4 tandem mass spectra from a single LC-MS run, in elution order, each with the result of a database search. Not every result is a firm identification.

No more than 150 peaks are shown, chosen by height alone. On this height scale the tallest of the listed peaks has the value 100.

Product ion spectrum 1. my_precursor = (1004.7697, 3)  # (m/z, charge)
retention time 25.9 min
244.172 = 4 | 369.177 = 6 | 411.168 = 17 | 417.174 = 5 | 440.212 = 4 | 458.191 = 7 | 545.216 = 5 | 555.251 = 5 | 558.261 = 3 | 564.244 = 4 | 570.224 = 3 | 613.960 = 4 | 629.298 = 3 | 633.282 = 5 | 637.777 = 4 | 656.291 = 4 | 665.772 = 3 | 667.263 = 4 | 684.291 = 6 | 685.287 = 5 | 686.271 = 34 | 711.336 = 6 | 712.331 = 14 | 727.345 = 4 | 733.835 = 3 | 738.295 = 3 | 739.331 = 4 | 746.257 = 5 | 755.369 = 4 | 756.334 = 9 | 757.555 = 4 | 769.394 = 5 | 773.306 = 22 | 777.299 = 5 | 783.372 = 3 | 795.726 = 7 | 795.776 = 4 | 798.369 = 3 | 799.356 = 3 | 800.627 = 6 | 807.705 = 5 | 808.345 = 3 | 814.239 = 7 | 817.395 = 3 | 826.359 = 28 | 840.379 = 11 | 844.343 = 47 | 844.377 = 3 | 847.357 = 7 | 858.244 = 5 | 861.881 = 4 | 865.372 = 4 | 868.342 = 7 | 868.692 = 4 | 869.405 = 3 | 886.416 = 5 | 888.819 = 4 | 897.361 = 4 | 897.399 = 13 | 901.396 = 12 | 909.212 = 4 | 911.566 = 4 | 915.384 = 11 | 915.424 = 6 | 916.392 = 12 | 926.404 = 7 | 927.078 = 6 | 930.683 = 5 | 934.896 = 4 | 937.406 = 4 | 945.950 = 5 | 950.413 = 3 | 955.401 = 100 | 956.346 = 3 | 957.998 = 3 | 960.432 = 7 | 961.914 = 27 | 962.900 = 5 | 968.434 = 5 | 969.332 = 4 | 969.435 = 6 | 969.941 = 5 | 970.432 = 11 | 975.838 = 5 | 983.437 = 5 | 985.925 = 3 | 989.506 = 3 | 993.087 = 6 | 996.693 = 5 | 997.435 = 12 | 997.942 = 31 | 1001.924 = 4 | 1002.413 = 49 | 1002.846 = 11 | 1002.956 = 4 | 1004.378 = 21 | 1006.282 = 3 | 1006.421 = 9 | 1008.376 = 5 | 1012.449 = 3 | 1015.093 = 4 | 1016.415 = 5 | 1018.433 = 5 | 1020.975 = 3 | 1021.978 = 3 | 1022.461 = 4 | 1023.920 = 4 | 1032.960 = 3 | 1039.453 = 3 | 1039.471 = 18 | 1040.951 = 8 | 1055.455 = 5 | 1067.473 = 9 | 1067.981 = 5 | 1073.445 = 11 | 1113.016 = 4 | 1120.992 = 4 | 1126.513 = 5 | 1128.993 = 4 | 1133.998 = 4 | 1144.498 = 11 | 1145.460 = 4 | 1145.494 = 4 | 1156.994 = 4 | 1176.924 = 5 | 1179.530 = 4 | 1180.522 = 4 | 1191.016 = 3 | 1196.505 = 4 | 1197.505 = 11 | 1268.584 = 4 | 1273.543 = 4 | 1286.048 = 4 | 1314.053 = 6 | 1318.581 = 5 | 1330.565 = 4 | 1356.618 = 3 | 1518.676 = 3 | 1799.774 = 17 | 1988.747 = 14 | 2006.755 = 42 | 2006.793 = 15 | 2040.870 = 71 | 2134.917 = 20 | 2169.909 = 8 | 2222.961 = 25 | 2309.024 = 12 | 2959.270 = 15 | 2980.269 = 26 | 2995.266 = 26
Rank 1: none found

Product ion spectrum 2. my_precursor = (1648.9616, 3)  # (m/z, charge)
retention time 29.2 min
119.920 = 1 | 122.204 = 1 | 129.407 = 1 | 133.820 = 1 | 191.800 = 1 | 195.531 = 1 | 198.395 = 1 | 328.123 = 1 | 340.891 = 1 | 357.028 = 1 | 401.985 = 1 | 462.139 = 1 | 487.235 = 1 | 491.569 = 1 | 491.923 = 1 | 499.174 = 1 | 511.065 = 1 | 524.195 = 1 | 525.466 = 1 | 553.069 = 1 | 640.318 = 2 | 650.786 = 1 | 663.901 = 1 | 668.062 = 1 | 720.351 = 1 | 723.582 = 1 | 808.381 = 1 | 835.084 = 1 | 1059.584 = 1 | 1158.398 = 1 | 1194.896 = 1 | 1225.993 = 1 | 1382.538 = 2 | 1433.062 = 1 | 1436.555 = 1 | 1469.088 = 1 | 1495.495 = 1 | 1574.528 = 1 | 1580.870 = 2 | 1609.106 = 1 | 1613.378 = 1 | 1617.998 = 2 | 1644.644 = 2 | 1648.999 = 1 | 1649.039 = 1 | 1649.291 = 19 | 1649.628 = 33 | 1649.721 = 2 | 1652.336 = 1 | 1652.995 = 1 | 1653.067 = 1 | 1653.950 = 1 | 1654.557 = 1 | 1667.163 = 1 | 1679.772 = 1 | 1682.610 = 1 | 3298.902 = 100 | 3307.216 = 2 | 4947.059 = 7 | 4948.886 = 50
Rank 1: unknown

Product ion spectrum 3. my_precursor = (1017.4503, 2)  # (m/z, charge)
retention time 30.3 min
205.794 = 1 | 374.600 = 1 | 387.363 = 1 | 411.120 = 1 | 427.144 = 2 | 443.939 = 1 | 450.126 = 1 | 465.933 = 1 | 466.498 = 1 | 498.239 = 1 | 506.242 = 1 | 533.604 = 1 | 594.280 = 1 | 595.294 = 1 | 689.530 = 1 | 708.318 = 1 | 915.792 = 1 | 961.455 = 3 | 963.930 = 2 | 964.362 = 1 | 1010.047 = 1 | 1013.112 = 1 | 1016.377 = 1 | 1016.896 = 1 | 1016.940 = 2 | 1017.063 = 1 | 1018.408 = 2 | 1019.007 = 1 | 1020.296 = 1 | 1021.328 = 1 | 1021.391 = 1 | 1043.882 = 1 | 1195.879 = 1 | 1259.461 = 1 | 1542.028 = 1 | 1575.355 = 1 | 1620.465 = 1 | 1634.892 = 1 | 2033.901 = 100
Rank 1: YYY(ph)LAFTAHQTPLAS(ph)K
Match confidence: 15%
Close rivals: YY(ph)YLAFTAHQTPLAS(ph)K (confidence 10%); YYY(ph)LAFTAHQT(ph)PLASK (confidence 10%); YY(ph)YLAFTAHQT(ph)PLASK (confidence 5%)
These differ only in where the modification sits.
Peak labels for the leading candidate: 498.239: y4; 595.294: y5; 961.455: y8

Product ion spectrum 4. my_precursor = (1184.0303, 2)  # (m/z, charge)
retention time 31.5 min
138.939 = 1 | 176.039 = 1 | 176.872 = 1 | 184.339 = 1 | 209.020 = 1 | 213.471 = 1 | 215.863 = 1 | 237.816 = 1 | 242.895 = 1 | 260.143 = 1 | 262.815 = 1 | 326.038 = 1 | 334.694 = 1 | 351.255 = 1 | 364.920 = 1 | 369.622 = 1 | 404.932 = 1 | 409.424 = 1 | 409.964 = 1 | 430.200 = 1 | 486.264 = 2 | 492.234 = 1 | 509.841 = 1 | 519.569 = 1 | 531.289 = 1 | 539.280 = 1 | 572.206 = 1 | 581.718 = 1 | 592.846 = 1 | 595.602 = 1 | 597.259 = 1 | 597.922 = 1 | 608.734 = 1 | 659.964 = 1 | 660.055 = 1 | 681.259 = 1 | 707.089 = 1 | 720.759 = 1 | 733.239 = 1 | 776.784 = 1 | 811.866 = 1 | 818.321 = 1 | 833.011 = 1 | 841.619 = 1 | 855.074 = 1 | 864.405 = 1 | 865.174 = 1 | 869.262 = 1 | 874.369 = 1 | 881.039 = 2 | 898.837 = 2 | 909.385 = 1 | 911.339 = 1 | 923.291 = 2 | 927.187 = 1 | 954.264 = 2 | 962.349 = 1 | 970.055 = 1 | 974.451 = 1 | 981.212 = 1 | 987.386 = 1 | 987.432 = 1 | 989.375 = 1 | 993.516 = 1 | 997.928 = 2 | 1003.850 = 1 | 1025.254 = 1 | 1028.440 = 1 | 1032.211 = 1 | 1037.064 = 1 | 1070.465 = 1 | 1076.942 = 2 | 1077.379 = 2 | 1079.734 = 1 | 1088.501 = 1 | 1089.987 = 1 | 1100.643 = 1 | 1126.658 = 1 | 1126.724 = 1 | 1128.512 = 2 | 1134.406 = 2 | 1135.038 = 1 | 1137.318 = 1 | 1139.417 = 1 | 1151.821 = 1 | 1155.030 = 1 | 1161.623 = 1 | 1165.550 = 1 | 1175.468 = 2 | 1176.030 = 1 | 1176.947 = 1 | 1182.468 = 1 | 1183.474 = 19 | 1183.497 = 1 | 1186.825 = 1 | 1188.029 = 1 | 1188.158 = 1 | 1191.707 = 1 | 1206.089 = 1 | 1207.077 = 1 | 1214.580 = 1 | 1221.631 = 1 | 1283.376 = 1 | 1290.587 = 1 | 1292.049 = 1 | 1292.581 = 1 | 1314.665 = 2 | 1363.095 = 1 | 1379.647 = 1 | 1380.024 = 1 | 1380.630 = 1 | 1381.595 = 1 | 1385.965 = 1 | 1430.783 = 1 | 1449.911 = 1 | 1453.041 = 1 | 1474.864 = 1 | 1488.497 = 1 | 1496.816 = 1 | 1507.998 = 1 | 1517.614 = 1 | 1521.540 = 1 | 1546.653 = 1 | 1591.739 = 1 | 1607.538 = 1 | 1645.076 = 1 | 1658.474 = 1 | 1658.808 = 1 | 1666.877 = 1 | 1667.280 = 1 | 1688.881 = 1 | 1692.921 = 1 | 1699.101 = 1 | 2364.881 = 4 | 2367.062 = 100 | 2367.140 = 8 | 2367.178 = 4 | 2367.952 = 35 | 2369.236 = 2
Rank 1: none found

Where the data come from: Source species: Homo sapiens. HEK293T cells expressing GFP-fused SRC kinase domain variants were compared with GFP-only control cells. Phosphopeptides were enriched and analysed by phosphoproteomics to study the effects of the variants. The enzyme used for digestion was trypsin.